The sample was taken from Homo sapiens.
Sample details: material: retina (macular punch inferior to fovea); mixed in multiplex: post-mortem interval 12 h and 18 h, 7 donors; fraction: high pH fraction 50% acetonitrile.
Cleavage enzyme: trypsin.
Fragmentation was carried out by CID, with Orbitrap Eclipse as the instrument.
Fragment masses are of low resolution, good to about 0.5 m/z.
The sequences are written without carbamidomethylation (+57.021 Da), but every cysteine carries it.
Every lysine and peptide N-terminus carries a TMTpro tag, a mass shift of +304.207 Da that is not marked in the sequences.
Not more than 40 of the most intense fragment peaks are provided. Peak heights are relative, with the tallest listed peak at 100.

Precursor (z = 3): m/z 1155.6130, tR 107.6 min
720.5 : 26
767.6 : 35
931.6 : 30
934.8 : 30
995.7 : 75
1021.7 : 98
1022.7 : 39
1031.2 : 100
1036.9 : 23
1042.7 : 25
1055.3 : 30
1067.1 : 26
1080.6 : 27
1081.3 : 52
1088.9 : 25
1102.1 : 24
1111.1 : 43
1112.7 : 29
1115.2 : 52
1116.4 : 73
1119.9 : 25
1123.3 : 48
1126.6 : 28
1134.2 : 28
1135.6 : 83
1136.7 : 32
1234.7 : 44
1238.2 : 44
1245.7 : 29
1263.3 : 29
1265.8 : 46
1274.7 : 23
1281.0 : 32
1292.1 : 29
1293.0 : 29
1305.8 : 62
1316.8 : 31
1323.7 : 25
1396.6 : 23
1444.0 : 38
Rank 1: SPFYVSFLAGCVAGSAAAVAVNPCDVVK, 60%
Neutral mass: 3463.817 Da
Matched peaks: 995.7 b17^2+, 1021.7 y6, 1022.7 y6 M+1, 1031.2 b18^2+, 1080.6 b19^2+, 1116.4 b20^2+, 1135.6 y7, 1136.7 y7 M+1, 1234.7 y8, 1245.7 b8, 1305.8 y9, 1316.8 b9